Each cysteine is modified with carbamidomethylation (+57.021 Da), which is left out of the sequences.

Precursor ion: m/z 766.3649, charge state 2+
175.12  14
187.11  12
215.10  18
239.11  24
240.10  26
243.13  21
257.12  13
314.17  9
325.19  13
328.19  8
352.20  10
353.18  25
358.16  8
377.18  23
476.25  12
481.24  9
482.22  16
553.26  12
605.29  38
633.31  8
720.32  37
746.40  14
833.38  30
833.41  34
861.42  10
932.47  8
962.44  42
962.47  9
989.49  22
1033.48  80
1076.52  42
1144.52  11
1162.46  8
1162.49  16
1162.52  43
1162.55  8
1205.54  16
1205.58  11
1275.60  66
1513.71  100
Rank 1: QQLEAELDEVSDR, probability 99%
PTMs: none; Calculated monoisotopic mass: 1530.7162 Da; Precursor error: -0.6 ppm; Bonds covered: 10 of 12
Peaks accounted for:
175.12 y1
377.18 y3
476.25 y4
605.29 y5
720.32 y6
833.41 y7
962.44 y8
1033.48 y9
1162.52 y10
1275.60 y11
257.12 b2
1144.52 y10-18
239.11 b2-18
240.10 b2-17
352.20 b3-18
353.18 b3-17
481.24 b4-18
482.22 b4-17
553.26 b5-17
187.11 internal-VS
243.13 internal-LE
314.17 internal-LEA
Looks chimeric with: DVLESGADLTVEER/2 at m/z 766.87, with b2 215.10, b3 328.19, y7 861.42, y8 932.47, y9 989.49, y10 1076.52

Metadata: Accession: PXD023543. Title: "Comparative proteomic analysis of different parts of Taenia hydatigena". Taxonomy: Taenia hydatigena. The study compares the proteomes of two parts of the larval cyst (Cysticercus tenuicollis) of the canine tapeworm Taenia hydatigena: the scolex (CS) and the cyst without the scolex (CWS). The cysts were collected from the mesentery of slaughtered sheep and profiled by label-free LC-MS/MS, with selected proteins validated by Western blotting. For digestion, trypsin was used. Instrument = TripleTOF 5600.